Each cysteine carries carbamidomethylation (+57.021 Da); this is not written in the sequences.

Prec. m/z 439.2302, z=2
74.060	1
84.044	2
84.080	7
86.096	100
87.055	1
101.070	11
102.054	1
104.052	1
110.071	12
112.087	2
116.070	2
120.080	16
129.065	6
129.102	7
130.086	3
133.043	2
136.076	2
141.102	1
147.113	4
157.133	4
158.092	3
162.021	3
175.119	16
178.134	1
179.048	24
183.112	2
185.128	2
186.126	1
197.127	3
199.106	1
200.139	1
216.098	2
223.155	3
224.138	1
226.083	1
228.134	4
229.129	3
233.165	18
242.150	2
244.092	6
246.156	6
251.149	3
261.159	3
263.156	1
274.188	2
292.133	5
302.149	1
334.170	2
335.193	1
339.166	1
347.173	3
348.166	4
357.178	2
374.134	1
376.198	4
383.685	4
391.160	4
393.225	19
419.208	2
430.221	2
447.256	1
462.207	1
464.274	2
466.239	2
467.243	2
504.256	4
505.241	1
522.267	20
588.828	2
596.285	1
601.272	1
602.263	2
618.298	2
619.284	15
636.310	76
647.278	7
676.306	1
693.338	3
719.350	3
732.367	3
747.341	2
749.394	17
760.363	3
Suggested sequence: GAINEFAR, 99%
Modifications: none; Molecular formula: C38H60N12O12; Explained intensity: 69%; Bond coverage: 6 of 7; Protein match: Eukaryotic translation initiation factor 3 subunit E (TGME49_273520, A0A125YQR2); Position in protein: 424-431; Protein's organism: Toxoplasma gondii; Measured neutral mass: 876.446 Da; Order not shown by the fragments: G1-A2
Identified fragments: 84.04 immonium E-H2O; 86.10 immonium L/I; 87.06 immonium N; 101.07 a2; 102.05 immonium E; 112.09 immonium R-NH3; 120.08 immonium F; 129.07 b2; 157.13 int AI-CO; 158.09 y1-NH3; 175.12 y1; 185.13 int AI; 200.14 int IN-CO; 216.10 int NE-CO; 224.14 b3-H2O; 226.08 int NE-H2O; 228.13 int IN; 229.13 y2-NH3; 242.15 b3; 244.09 int NE; 246.16 y2; 339.17 b4-NH3; 357.18 int INE; 376.20 y3-NH3; 391.16 int NEF; 393.23 y3; 430.22 precursor-H2O++; 504.26 y4-H2O; 505.24 y4-NH3; 522.27 y4; 618.30 y5-H2O; 619.28 y5-NH3; 636.31 y5; 732.37 y6-NH3; 749.39 y6

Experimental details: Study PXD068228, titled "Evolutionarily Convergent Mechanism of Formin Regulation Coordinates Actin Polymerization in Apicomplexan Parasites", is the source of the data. Sample organism: Toxoplasma gondii ME49. Sample conditions: strain: ME49; extract: in-gel tryptic digest. The peptides come from proteins digested with trypsin. MS used: Orbitrap Eclipse.